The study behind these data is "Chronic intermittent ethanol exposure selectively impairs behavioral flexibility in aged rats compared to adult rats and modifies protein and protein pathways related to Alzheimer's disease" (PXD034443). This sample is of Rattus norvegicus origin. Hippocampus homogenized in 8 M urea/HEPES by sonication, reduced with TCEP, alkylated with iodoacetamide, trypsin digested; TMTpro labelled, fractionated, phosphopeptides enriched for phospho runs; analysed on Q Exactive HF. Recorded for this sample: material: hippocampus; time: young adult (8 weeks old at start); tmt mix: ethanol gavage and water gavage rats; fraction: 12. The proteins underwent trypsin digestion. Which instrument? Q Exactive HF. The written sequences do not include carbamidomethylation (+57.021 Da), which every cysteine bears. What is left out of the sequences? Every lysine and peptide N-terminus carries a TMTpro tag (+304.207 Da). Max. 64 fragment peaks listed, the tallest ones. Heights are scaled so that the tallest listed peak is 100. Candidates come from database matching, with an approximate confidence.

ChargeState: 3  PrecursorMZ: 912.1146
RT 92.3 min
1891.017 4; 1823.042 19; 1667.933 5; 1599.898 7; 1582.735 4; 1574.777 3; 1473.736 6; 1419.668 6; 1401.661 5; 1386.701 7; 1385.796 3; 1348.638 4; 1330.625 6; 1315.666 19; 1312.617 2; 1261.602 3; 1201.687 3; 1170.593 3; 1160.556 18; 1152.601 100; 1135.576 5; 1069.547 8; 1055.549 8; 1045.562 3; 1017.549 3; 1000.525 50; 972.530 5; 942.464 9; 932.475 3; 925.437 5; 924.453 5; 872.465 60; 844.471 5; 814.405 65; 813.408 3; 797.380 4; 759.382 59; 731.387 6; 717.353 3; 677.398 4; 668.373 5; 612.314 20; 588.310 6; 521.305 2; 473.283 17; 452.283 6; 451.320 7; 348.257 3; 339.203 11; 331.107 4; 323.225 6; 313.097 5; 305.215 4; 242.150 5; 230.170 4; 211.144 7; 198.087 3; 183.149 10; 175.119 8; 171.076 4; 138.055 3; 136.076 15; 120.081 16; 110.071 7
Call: FCFLQCTSAYPLQPEDANLR (very strong)
Modified residues: only the fixed ones
Formula: C115[13C]7H185N29[15N]2O36S2
Calculated mass: 2733.3215 Da
Cleavages seen: 17 of 19
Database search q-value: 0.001
Measured neutral mass: 2733.322 Da
Order not shown by the fragments: A17-L19
Matched peaks: 175.119: y1, 473.283: y4, 588.310: y5, 717.353: y6, 814.405: y7, 942.464: y8, 1055.549: y9, 1152.601: y10, 1315.666: y11, 1386.701: y12, 1473.736: y13, 1574.777: y14, 452.283: b1, 612.314: b2, 759.382: b3, 872.465: b4, 1000.525: b5, 1160.556: b6, 1261.602: b7, 1348.638: b8, 1419.668: b9, 1582.735: b10, 797.380: y7-17, 924.453: y8-18, 925.437: y8-17, 1135.576: y10-17, 1330.625: b8-18, 1401.661: b9-18, 731.387: a3, 844.471: a4, 972.530: a5, 183.149: int PL-28, 211.144: int PL, 242.150: int LQ, 339.203: int PLQ, 120.081: imm(F), 136.076: imm(Y), 305.215: cleaved tag